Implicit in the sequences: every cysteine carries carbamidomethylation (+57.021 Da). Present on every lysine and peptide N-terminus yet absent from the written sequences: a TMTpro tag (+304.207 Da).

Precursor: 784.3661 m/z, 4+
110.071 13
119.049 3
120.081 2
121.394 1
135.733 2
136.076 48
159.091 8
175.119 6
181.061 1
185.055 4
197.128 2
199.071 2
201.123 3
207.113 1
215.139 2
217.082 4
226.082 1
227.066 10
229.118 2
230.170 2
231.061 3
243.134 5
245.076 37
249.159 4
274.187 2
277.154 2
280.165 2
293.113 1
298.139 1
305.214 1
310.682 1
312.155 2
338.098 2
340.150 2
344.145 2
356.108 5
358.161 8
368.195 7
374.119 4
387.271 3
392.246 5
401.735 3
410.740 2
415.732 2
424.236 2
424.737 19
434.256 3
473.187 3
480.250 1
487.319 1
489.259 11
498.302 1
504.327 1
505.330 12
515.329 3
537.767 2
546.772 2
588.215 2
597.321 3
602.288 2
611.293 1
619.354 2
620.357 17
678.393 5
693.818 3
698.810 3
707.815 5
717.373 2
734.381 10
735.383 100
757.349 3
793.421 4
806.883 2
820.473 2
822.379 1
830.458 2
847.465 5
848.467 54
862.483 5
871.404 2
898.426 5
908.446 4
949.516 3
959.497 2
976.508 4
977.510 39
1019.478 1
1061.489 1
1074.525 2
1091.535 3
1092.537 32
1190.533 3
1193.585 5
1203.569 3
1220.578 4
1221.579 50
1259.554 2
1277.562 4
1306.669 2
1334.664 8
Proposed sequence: EYWDYESHVVEWGNQDDYQLVR, probability 99%
Modified residues: only the fixed ones; Molecular formula: C136[13C]7H197N33[15N]2O45; Precursor error: -0.8 ppm; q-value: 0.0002; Measured neutral mass: 3133.435 Da
What each peak is: 175.12 [y1+] | 274.19 [y2+] | 387.27 [y3+] | 515.33 [y4+] | 678.39 [y5+] | 793.42 [y6+] | 908.45 [y7+] | 434.26 [b1+] | 597.32 [b2+] | 898.43 [b4+] | 1061.49 [b5+] | 1190.53 [b6+] | 1277.56 [b7+] | 707.82 [b8++] | 757.35 [b9++] | 806.88 [b10++] | 871.40 [b11++] | 498.30 [y4-NH3+] | 1019.48 [y8-NH3+] | 1259.55 [b7-H2O+] | 698.81 [b8-H2O++] | 110.07 [immonium H] | 136.08 [immonium Y] | 159.09 [immonium W] | 305.21 [intact tag]

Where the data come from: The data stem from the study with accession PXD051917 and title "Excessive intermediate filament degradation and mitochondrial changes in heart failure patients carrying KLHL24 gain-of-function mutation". The origin of the sample is Homo sapiens. Proteins were proteolysed with trypsin. Instrument = Orbitrap Exploris 480; fragmentation = HCD.